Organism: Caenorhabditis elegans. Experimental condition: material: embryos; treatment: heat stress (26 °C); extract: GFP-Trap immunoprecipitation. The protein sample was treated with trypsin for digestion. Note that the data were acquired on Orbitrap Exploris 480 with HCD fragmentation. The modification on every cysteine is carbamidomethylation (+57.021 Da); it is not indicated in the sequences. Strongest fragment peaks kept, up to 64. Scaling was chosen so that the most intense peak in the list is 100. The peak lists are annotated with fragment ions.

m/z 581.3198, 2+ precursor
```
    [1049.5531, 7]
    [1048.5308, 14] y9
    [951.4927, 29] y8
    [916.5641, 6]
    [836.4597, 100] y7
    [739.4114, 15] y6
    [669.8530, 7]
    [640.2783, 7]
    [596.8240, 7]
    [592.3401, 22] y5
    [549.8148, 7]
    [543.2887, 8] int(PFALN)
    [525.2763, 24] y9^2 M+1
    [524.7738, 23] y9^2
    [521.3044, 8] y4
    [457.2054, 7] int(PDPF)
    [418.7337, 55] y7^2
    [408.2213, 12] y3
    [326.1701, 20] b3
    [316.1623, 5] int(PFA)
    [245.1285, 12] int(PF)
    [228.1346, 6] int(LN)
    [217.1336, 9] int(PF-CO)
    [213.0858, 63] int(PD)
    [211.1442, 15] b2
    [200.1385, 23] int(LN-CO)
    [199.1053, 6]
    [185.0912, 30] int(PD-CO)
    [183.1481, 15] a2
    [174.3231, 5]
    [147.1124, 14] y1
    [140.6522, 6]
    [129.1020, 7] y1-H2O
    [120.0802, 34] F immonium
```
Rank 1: LPDPFALNFK
Match confidence: firm, 99%
Runners-up: none close
Mods: none
Calculated monoisotopic mass: 1160.6230 Da
Organism: Caenorhabditis elegans
Neutral mass: 1160.625 Da